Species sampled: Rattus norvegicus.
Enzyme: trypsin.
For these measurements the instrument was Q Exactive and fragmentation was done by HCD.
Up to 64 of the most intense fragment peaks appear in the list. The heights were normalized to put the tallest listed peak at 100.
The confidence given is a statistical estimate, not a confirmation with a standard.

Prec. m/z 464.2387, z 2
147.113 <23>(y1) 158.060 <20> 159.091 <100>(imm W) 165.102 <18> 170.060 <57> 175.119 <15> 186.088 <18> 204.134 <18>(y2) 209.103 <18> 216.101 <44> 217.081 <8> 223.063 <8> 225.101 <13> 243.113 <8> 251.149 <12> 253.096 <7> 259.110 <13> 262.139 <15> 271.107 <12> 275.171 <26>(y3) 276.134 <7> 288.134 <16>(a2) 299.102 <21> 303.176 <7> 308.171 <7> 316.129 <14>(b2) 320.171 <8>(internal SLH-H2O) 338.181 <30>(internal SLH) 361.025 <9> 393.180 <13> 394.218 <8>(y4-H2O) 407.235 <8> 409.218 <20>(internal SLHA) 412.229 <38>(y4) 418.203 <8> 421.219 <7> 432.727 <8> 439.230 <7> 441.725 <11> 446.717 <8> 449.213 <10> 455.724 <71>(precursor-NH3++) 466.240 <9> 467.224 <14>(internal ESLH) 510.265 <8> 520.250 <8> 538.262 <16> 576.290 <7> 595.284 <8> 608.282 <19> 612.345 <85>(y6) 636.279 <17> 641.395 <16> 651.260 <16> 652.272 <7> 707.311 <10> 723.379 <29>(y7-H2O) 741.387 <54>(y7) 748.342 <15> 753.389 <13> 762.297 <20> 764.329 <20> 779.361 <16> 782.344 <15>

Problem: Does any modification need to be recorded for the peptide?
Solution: The answer is no.

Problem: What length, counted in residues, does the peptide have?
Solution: It contains 8 residues.

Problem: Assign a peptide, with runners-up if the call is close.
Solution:
1) WESLHAGK (confidence 99%)

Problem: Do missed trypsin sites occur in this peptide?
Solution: None present.

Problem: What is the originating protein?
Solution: Thyroid hormone receptor-associated protein 3 (Thrap3, Q5M7V8), residues 469 to 476 (not unique: other genes encoding it, 1).

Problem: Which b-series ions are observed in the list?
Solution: b2.

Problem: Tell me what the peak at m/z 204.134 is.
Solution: Peak m/z 204.134 -> y2: the last 2 residues (GK), charge 1+.